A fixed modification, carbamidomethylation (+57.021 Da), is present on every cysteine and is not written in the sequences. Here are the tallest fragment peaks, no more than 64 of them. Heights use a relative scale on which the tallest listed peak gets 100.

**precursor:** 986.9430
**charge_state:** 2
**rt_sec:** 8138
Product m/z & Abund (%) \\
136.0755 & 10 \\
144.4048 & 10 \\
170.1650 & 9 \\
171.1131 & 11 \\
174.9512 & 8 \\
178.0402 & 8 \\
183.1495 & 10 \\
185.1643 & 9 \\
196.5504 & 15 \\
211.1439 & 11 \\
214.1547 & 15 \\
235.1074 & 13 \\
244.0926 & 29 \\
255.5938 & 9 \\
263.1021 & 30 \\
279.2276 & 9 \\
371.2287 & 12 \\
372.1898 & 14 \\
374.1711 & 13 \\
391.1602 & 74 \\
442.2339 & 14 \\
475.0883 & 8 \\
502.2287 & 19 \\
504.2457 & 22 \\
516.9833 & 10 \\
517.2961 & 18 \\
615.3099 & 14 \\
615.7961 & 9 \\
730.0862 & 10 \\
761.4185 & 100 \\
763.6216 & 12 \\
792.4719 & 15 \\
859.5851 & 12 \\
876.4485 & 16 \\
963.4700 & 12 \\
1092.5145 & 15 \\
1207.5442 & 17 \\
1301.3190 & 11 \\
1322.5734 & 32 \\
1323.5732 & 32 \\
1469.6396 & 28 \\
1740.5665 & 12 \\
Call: FDQLFDDESDPFEQLK
Confidence: very strong
Modifications: none
Chemical formula: C89H125N19O32
Explained intensity: 65%
Bond coverage: 10 of 15
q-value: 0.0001
Measured neutral mass: 1971.871 Da
Residues the ladder does not order: F1-D2, P11-F12, E13-K16
Ions assigned: y4 = 517.2961, y6 = 761.4185, y7 = 876.4485, y8 = 963.4700, y9 = 1092.5145, y10 = 1207.5442, y11 = 1322.5734, y12 = 1469.6396, b2 = 263.1021, b3 = 391.1602, b4 = 504.2457, y3-NH3 = 371.2287, a2 = 235.1074, DQ internal = 244.0926, PFE internal = 374.1711, PFEQ internal = 502.2287, PFEQL internal = 615.3099, y11 13C = 1323.5732

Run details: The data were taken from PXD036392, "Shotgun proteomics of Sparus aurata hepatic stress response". The specimen is from Sparus aurata. The sample was digested using trypsin. Mass spectrometer: Q Exactive.